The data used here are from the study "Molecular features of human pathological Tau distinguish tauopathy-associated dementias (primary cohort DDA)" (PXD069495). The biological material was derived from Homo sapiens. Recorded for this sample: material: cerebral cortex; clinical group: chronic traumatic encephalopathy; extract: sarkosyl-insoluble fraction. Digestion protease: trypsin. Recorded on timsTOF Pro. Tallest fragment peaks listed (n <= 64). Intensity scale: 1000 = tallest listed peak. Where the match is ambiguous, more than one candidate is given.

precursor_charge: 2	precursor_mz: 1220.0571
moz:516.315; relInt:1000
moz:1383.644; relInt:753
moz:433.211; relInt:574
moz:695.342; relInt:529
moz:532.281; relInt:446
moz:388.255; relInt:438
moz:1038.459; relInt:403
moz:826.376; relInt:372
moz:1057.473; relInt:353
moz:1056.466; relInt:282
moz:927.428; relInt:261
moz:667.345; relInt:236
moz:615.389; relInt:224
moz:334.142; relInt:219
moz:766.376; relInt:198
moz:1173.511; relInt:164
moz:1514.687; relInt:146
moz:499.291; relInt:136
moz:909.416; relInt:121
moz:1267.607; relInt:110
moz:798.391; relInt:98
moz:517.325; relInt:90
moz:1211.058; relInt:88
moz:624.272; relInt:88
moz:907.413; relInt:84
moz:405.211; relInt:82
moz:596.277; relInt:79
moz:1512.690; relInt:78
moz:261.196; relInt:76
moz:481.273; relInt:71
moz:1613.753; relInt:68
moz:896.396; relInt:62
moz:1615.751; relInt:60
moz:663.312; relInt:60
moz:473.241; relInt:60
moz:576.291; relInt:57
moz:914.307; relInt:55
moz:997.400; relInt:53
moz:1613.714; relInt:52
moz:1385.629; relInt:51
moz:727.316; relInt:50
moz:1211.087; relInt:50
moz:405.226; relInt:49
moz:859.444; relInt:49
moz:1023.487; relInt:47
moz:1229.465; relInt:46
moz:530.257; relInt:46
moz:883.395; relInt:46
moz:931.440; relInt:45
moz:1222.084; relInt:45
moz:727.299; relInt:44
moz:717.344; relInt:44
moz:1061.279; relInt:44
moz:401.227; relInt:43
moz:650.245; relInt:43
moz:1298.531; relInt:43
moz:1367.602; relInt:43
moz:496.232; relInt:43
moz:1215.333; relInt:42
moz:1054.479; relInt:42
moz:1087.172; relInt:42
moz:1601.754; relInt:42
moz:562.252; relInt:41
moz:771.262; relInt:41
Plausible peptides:
#1 GFEVVYMTEPIDEYC[Trioxidation]VQQLK: 0.90
Formula: C108H163N23O37S2
Calculated monoisotopic mass: 2438.1022 Da
Matched intensity: 75%
Backbone bonds with an ion: 12 of 19
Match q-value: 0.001
Neutral mass: 2438.100 Da
Order not fixed by the main ion series: G1-E3, P10-I11, D12-Y14, Q18-K20
What each peak is:
516.315  y4
1383.644  y11
433.211  b4
695.342  b6
532.281  b5
388.255  y3
1038.459  b9-H2O
826.376  b7
1057.473  b9 iso1
1056.466  b9
927.428  b8
667.345  a6
615.389  y5
334.142  b3
766.376  y6
1173.511  y9
499.291  y4-NH3
909.416  b8-H2O
798.391  a7
1211.058  p-H2O 2+
405.211  a4
1512.690  y12
1613.753  y13